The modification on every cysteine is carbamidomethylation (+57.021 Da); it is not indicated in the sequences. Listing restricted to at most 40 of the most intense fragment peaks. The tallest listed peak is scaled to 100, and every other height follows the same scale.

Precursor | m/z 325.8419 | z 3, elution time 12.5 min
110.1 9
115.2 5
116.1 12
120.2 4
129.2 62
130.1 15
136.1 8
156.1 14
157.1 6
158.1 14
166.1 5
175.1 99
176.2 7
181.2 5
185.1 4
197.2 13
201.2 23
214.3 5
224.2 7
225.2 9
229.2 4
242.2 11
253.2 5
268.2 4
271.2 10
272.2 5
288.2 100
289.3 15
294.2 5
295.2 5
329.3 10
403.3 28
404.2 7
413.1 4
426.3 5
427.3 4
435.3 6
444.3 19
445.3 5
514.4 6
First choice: KLSDEDIR (prob. 99%)
PTMs: none
Monoisotopic mass: 974.5033 Da
Precursor error: +0.6 ppm
Explained intensity: 54%
Bonds covered: 6 of 7
Residues whose order the peaks leave open: K1-L2
Fragment annotation:
  158.1 y1-NH3
  175.1 y1
  224.2 b2-H2O
  225.2 b2-NH3
  242.2 b2
  271.2 y2-NH3
  288.2 y2
  329.3 b3
  403.3 y3
  404.2 y3 iso1
  444.3 b4
  445.3 b4 iso1

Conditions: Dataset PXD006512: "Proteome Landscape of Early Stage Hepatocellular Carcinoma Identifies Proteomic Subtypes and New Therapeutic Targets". Sample species: Homo sapiens. Digestion protease: trypsin. Fragment spectra were generated by HCD and measured on Orbitrap Fusion. Fragment m/z values are accurate only to about 0.5.